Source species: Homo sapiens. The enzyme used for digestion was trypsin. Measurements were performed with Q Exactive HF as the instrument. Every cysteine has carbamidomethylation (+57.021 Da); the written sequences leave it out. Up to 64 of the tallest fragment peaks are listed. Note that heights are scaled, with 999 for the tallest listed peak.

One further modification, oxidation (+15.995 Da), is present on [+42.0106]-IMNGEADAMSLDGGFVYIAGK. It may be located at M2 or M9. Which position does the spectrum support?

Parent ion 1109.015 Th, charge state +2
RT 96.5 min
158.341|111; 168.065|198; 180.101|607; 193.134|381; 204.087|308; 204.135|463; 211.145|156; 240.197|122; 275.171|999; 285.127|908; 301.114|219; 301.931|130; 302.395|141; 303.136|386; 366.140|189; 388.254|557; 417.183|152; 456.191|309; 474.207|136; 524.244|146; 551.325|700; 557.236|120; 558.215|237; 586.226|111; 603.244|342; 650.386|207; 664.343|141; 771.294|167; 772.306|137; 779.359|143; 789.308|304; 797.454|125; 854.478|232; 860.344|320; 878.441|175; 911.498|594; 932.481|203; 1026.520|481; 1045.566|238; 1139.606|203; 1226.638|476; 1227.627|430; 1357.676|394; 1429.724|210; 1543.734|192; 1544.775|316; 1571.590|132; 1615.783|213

The peptide is [+42.0106]-IM[+15.9949]NGEADAMSLDGGFVYIAGK, with the modification on M2. Agreement with b2 at 303.136, b5 at 603.244 and y13 at 1357.676 is found for M2 but not for M9.

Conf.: 85%
Fragment assignments: y2 at 204.135; y3 at 275.171; b2-H2O at 285.127; NGE internal at 301.114; b2 at 303.136; y4 at 388.254; b3 at 417.183; b4-H2O at 456.191; b4 at 474.207; b5 at 603.244; y6 at 650.386; b7-H2O at 771.294; b7 at 789.308; y7 at 797.454; y8 at 854.478; b8 at 860.344; y9 at 911.498; y10 at 1026.520; y11 at 1139.606; y12 at 1226.638; y13 at 1357.676; y15 at 1543.734